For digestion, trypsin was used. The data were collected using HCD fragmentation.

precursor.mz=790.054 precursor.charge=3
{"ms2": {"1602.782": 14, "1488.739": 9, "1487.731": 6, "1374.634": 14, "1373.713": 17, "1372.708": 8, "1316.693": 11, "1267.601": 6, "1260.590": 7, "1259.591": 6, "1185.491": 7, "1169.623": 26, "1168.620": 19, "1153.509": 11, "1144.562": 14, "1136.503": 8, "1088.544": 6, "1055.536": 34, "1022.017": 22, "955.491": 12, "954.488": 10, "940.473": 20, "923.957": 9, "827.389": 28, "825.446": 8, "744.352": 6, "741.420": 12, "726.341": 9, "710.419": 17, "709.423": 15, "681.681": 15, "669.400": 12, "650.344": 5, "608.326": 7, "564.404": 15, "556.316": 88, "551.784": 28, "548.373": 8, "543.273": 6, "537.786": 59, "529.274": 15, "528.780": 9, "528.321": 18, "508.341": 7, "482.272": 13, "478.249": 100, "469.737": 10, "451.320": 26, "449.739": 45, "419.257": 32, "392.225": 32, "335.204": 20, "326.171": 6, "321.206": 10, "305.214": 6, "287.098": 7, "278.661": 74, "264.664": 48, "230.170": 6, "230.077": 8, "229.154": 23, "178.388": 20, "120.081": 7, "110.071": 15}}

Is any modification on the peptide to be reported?
Yes. What should be reported: a TMTpro tag on the N-terminus and phosphorylation on T16.

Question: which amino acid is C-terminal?
Leucine or isoleucine, i.e. L/I.

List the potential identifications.
#1 [TMTpro]-GGHINDGFLTEDERLT[Phospho]PL (99%)

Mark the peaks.
110.071 -> imm H; 120.081 -> imm F; 229.154 -> y2; 230.077 -> int. ND; 278.661 -> b3(2+); 287.098 -> int. NDG; 305.214 -> intact tag; 335.204 -> b4(2+); 392.225 -> b5(2+); 419.257 -> b2; 449.739 -> b6(2+); 469.737 -> b7-NH3(2+); 478.249 -> b7(2+); 528.321 -> a3; 543.273 -> b8-NH3(2+); 551.784 -> b8(2+); 556.316 -> b3; 608.326 -> b9(2+); 669.400 -> b4; 710.419 -> y6-H3PO4; 825.446 -> y7-H3PO4; 954.488 -> y8-H3PO4; 955.491 -> b7; 1055.536 -> y9-H3PO4; 1153.509 -> y9; 1168.620 -> y10-H3PO4; 1169.623 -> y10-H3PO4+i; 1316.693 -> b10; 1372.708 -> y12-H3PO4; 1487.731 -> y13-H3PO4; 1488.739 -> y13-H3PO4+i

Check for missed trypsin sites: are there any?
Cleavage did not occur after R14; the total is 1.

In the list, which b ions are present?
b2, b3, b4, b5, b6, b7, b8, b9 and b10.

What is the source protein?
Collectrin (Cltrn, Q9ESG4), residues 205 to 222.

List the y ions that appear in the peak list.
y2 and y9.